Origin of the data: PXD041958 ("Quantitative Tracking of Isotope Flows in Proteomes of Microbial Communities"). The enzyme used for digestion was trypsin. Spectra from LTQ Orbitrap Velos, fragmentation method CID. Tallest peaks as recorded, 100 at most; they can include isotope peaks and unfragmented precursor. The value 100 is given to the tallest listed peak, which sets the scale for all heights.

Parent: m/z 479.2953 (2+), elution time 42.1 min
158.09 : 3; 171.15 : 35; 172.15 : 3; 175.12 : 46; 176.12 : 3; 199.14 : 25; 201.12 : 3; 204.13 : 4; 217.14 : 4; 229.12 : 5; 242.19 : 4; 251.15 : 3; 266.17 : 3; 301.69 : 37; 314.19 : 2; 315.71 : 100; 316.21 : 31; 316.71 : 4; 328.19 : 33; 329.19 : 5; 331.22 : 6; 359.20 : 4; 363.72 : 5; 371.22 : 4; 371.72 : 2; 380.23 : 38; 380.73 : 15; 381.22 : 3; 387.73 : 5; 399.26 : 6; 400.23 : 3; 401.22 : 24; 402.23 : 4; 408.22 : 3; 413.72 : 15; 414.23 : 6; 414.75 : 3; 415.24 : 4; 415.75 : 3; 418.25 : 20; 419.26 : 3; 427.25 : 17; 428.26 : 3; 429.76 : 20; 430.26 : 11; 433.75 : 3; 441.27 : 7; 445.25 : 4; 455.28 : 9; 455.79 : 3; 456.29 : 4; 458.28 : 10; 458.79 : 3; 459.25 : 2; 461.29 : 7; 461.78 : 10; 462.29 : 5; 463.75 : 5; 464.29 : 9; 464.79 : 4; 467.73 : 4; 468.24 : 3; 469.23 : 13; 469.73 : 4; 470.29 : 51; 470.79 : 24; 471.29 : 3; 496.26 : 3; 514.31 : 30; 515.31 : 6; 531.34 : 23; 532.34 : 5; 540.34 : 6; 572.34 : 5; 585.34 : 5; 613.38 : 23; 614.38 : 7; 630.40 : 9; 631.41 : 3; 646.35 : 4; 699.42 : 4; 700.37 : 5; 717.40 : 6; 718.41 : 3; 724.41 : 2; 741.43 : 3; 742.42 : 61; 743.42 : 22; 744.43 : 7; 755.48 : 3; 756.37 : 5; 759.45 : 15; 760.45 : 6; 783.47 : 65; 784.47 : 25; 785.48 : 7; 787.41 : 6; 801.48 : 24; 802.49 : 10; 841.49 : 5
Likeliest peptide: VVQ(+0.98)VLSRR (prob. 99%)
PTMs: deamidation on Q3; Formula: C41H76N14O12; Monoisotopic mass: 956.5767 Da; Precursor mass error: -0.7 ppm; Cleavages seen: 7 of 7; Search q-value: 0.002; Residues the ladder does not order: none
What each peak is: y5(2+) = 315.71, b7 = 783.47, y6-NH3 = 742.42, precursor-H2O(2+) = 470.29, y1 = 175.12, y6(2+) = 380.23, a2 = 171.15, b3 = 328.19, y5(2+) M+1 = 316.21, y4-NH3 = 514.31, b2 = 199.14, b7 M+1 = 784.47, precursor-H2O(2+) M+1 = 470.79, y3-NH3 = 401.22, y4 = 531.34, y5-NH3 = 613.38, y6-NH3 M+1 = 743.42, y7(2+) = 429.76, y3 = 418.25, b4 = 427.25, y6 = 759.45, y6(2+) M+1 = 380.73, y7(2+) M+1 = 430.26, y5 = 630.40, int VQ(+0.98)VL = 441.27, b7 M+2 = 785.48, y5-NH3 M+1 = 614.38, y6-NH3 M+2 = 744.43, y4-NH3 M+1 = 515.31, a4 = 399.26, y6 M+1 = 760.45, y2 = 331.22, b5 = 540.34, int VQ(+0.98) = 229.12, y4 M+1 = 532.34, y7-NH3 = 841.49, b3 M+1 = 329.19, int VLSR = 456.29, y6-H2O(2+) = 371.22, y5(2+) M+2 = 316.71, y3-NH3 M+1 = 402.23, y6-H2O = 741.43, precursor-H2O(2+) M+2 = 471.29, a7 = 755.48, a2 M+1 = 172.15, y1 M+1 = 176.12, y3 M+1 = 419.26, y4(2+) = 266.17, y5 M+1 = 631.41, y1-NH3 = 158.09, int LS = 201.12, y2-NH3 = 314.19, y6-NH3(2+) = 371.72